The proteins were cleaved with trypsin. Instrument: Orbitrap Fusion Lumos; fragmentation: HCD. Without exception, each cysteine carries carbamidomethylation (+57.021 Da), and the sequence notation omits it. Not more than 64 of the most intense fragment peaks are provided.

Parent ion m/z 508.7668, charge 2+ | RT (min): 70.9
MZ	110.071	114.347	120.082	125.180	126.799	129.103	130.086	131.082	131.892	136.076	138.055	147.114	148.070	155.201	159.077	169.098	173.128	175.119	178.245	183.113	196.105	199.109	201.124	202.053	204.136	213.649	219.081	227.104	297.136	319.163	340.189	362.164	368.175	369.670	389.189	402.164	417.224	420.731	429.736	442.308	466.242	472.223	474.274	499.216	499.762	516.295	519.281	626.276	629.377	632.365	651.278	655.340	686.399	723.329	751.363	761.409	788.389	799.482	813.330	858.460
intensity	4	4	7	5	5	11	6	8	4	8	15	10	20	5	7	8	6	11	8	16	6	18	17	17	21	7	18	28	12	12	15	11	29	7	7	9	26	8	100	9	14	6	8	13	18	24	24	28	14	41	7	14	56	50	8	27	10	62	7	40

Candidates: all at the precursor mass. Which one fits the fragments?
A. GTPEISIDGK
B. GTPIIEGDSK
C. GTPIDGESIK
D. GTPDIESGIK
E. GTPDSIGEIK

Which one? A, GTPEISIDGK.

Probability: 0.99
Fragment ions:
429.736 y(8)^2+
632.365 y(6)
858.460 y(8)
761.409 y(7)
519.281 y(5)
204.136 y(2)
499.762 precursor-H2O^2+
340.189 PEI internal
319.163 y(3)
129.103 y(1)-H2O
147.114 y(1)
131.082 a(2)
420.731 y(8)-H2O^2+
159.077 b(2)
130.086 y(1)-NH3